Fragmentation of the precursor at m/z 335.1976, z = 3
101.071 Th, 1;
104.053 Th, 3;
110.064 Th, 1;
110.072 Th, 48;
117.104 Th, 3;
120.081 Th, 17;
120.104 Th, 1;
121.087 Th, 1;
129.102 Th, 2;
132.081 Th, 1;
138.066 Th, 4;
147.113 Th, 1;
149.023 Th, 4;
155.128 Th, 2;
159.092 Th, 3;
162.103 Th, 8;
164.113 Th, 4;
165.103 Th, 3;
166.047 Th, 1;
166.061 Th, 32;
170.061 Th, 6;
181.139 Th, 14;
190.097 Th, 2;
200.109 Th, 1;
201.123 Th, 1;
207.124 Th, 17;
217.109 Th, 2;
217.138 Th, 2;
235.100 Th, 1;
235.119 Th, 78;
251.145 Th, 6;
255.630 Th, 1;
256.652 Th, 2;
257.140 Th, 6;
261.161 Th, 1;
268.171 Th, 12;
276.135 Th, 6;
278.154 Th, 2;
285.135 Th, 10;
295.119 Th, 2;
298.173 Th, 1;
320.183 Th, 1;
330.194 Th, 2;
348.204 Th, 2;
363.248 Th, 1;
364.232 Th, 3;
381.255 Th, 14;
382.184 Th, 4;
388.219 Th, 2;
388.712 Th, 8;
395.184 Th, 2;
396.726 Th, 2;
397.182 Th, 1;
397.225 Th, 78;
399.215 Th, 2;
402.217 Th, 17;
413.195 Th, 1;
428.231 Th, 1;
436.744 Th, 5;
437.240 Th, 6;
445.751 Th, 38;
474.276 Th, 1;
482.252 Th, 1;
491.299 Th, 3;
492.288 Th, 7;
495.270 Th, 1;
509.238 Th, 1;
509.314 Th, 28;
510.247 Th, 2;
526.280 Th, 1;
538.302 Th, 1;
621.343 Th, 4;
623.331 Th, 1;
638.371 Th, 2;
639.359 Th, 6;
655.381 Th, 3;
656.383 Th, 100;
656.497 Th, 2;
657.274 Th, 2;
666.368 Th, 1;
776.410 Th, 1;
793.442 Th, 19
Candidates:
* LPHFQLSR(+6) (confidence 99%)
Calculated monoisotopic mass: 1002.5706 Da
Error: +0.3 ppm
Backbone bonds with an ion: 7 of 7
From protein: Transmembrane protein 33 (TMEM33, P57088)
Protein positions: 74-81
Neutral mass: 1002.571 Da
Residues the ladder does not order: none
Identified fragments: imm(Q) (101.07); imm(H) (110.07); imm(F) (120.08); y1-NH3 (164.11); y1 (181.14); internal LS (201.12); internal PH-CO (207.12); internal PH (235.12); y2-NH3 (251.15); internal HF-CO (257.14); y2 (268.17); internal FQ (276.14); internal HF (285.14); y5-NH3^2+ (320.18); b3-H2O (330.19); b3 (348.20); y3-H2O (363.25); y3-NH3 (364.23); y3 (381.26); y6-H2O^2+ (388.22); y6-NH3^2+ (388.71); y6^2+ (397.23); internal HFQ (413.20); y7-H2O^2+ (436.74); y7-NH3^2+ (437.24); y7^2+ (445.75); y4-H2O (491.30); y4-NH3 (492.29); b4 (495.27); y4 (509.31); internal PHFQ (510.25); internal HFQL (526.28); b5 (623.33); y5-H2O (638.37); y5-NH3 (639.36); y5 (656.38); y6-NH3 (776.41); y6 (793.44)

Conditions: Sample organism: Homo sapiens. Sample details: strain: SNU-1; material: cells; health: stomach cancer; fraction: fraction 7. Digestion of the proteins employed trypsin. MS/MS on Q Exactive, fragmentation by HCD.